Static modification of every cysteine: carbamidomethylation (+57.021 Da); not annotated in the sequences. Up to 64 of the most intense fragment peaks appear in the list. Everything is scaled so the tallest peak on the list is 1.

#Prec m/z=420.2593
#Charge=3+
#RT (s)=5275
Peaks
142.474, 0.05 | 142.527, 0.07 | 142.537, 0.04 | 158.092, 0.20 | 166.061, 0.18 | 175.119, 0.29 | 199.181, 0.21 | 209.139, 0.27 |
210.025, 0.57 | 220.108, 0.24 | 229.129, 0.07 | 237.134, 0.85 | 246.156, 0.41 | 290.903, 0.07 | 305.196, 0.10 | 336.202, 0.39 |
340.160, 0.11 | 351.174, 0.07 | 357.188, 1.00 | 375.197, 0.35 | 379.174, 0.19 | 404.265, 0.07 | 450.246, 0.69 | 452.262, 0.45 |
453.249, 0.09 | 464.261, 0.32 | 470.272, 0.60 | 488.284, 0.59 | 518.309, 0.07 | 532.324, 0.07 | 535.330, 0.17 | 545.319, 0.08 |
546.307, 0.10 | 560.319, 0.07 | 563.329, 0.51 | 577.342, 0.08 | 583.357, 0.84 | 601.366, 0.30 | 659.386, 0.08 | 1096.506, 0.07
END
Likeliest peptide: no peptide assigned
Neutral mass: 1257.756 Da

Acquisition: Sample from Homo sapiens. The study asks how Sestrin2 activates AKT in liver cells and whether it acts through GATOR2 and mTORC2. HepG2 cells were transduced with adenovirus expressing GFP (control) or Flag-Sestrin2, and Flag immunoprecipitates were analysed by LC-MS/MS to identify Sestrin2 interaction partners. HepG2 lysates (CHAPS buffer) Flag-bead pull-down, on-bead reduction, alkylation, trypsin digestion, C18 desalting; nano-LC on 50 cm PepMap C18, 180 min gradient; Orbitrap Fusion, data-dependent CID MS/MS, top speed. Experimental condition: strain: HepG2; material: cell lysate; extract: anti-Flag pull-down; time: 24 h after adenovirus. Digestion enzyme: trypsin. The fragmentation method was HCD, and the measurements were made on Orbitrap Fusion.